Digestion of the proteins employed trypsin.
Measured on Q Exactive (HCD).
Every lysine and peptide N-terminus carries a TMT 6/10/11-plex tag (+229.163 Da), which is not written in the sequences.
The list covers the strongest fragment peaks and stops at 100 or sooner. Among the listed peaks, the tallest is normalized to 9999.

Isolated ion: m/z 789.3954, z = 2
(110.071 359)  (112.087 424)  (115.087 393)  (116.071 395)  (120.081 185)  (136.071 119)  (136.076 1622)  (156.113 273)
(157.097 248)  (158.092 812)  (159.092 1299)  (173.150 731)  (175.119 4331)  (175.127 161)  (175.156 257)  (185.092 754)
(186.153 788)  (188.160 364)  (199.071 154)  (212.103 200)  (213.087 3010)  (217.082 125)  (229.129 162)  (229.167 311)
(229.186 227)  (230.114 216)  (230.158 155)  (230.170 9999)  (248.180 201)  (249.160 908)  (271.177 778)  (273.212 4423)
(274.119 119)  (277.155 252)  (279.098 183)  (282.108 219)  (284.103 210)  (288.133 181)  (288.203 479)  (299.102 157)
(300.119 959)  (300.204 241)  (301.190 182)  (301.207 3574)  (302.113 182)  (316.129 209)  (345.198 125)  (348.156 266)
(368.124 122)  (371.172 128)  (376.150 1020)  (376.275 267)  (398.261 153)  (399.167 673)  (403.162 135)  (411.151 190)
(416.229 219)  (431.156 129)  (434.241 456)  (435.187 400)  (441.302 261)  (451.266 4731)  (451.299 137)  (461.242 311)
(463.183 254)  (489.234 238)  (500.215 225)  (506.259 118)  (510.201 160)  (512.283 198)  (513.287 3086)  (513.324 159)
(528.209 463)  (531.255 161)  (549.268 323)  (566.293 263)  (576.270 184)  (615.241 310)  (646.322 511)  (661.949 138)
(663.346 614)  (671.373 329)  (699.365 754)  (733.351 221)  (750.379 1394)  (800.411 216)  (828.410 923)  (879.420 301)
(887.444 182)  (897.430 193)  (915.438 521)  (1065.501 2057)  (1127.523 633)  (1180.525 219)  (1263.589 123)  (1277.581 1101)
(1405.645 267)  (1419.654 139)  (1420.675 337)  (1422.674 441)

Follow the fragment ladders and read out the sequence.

The precursor ion at m/z 789.3954 carries charge 2+, so its neutral mass is 1576.776 Da.

Starting from water plus a proton (19.018), the y series reads from the C-terminus:
y1 175.119: +156.101 = R
y2 288.203: +113.084 = L/I
y3 451.266: +163.063 = Y
y4 566.293: +115.027 = D
y5 663.346: +97.053 = P
y6 750.379: +87.033 = S
y7 879.420: +129.041 = E
y8 1065.501: +186.081 = W
y9 1180.525: +115.024 = D
y10 1277.581: +97.056 = P
From the last y ion up to MH+: 300.20 = A with the terminal +229.16

b series read N-terminus first; origin at a proton (1.007):
b1 301.207: +300.200 = A with the terminal +229.16
b2 398.261: +97.054 = P
b3 513.287: +115.026 = D
b4 699.365: +186.078 = W
b5 828.410: +129.045 = E
b6 915.438: +87.028 = S
b8 1127.523: +212.085 = a gap that could be D + P
Beyond the last b ion, up to the whole peptide (MH+, less water): 432.25 = residues not identified by this step

APDWESPDYLR is the matched peptide, and its calculated mass is 1576.772 Da. The mass differences alone cannot distinguish L from I.

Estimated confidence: confident, 99%
Identified fragments:
112.09 → immonium R-NH3
136.08 → immonium Y
157.10 → int(SP-CO)
158.09 → y1-NH3+
159.09 → immonium W
175.12 → y1+
185.09 → int(SP)
199.07 → int(ES-H2O)
213.09 → int(PD)
217.08 → int(ES)
230.17 → cleaved tag
249.16 → int(YL-CO)
271.18 → y2-NH3+
273.21 → a1+
274.12 → int(DW-CO)
277.16 → int(YL)
279.10 → int(DY)
282.11 → int(SPD-H2O)
288.13 → int(WE-CO)
288.20 → y2+
300.12 → int(SPD)
301.21 → b1+
302.11 → int(DW)
316.13 → int(WE)
376.15 → int(PDY)
398.26 → b2+
399.17 → int(PDW)
403.16 → int(WES)
431.16 → int(DWE)
434.24 → y3-NH3+
451.27 → y3+
463.18 → int(SPDY)
489.23 → int(PDYL)
500.22 → int(WESP)
513.29 → b3+
528.21 → int(PDWE)
549.27 → y4-NH3+
566.29 → y4+
615.24 → int(PDWES)
646.32 → y5-NH3+
663.35 → y5+
671.37 → a4+
699.37 → b4+
733.35 → y6-NH3+
750.38 → y6+
800.41 → a5+
828.41 → b5+
879.42 → y7+
887.44 → a6+
897.43 → b6-H2O+
915.44 → b6+
1065.50 → y8+
1127.52 → b8+
1180.53 → y9+
1277.58 → y10+